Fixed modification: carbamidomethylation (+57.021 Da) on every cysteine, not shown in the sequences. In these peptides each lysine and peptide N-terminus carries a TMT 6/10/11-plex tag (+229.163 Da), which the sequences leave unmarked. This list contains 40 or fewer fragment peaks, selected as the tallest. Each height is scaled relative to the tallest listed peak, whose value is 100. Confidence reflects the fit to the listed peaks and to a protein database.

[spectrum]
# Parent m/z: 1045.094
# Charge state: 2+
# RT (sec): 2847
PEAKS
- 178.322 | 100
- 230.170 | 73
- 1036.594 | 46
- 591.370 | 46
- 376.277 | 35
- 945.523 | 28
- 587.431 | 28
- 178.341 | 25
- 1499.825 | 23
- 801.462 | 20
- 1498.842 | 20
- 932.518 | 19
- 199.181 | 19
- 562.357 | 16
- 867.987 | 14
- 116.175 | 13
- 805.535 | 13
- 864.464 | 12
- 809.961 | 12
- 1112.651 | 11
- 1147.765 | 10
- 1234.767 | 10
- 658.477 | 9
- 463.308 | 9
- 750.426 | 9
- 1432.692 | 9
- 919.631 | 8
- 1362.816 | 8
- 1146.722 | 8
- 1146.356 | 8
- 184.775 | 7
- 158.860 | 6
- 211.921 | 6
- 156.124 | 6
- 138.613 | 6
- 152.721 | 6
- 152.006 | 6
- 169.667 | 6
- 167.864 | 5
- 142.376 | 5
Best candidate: KAFSGYLGTDQSK 0.99
Modified residues: only the fixed ones
Share of listed intensity explained: 41%
Bonds covered: 7 of 12
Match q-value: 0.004
Taxon: Homo sapiens
Fragment assignments:
y1	376.277
y2	463.308
y3	591.370
y6	864.464
b1	587.431
b3	805.535
b6	1112.651
b10	1498.842
prec-NH3²⁺	1036.594
tag ion	230.170

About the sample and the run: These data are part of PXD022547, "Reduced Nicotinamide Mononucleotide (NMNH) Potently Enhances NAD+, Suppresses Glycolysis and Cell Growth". The biological material was derived from Homo sapiens. Proteins extracted in 8 M urea, reduced, alkylated, trypsin digested 14 h, TMT sixplex labelled, pooled, desalted, HPLC fractionated; nano-LC-MS/MS on Orbitrap Fusion Lumos in data-dependent acquisition. The proteins were cleaved with trypsin. Instrument: Orbitrap Fusion Lumos; fragmentation: HCD.